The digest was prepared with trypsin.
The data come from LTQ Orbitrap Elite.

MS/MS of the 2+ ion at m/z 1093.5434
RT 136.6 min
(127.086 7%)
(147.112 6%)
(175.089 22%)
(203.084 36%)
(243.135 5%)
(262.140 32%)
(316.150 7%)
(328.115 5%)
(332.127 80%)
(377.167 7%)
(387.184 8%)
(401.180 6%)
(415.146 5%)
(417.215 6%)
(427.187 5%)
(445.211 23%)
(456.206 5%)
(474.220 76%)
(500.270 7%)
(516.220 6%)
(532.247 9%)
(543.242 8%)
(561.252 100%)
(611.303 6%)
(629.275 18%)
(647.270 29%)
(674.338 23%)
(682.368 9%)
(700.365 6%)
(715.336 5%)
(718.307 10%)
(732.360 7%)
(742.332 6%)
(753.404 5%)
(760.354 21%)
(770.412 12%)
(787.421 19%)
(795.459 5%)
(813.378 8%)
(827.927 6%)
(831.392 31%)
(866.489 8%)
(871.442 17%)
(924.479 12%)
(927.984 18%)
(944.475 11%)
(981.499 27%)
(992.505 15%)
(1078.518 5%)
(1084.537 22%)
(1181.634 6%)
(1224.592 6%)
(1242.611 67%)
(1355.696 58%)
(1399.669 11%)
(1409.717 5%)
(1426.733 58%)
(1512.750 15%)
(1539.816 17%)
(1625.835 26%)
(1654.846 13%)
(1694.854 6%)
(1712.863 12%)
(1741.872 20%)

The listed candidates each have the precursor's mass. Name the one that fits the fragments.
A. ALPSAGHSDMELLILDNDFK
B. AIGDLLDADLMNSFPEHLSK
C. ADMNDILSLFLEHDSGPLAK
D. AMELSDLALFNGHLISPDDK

AMELSDLALFNGHLISPDDK (D). The b and y ion matches total 1 for A, 3 for B, 1 for C and 32 for D.

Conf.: 0.99
Fragment ions: 561.252 (y5), 332.127 (b3), 474.220 (y4), 1242.611 (y11), 1355.696 (y12), 1426.733 (y13), 203.084 (b2), 262.140 (y2), 831.392 (b8), 647.270 (b6), 981.499 (y9), 1625.835 (b15), 674.338 (y6), 445.211 (b4), 175.089 (a2), 1084.537 (precursor-H2O++), 760.354 (b7), 1741.872 (y16), 787.421 (y7), 927.984 (y17++), 1539.816 (y14), 871.442 (y16++), 992.505 (y18++), 1512.750 (b14), 1654.846 (y15), 924.479 (y8), 770.412 (y14++), 1712.863 (b16), 1399.669 (b13), 944.475 (b9), 532.247 (b5), 813.378 (b8-H2O), 543.242 (y5-H2O), 732.360 (a7), 316.150 (internal LSD), 377.167 (y3), 827.927 (y15++), 1224.592 (y11-H2O), 147.112 (y1), 417.215 (a4), 1694.854 (b16-H2O), 456.206 (y4-H2O), 415.146 (internal SPDD), 243.135 (internal EL), 1409.717 (y13-NH3), 1078.518 (y10-NH3), 328.115 (internal PDD)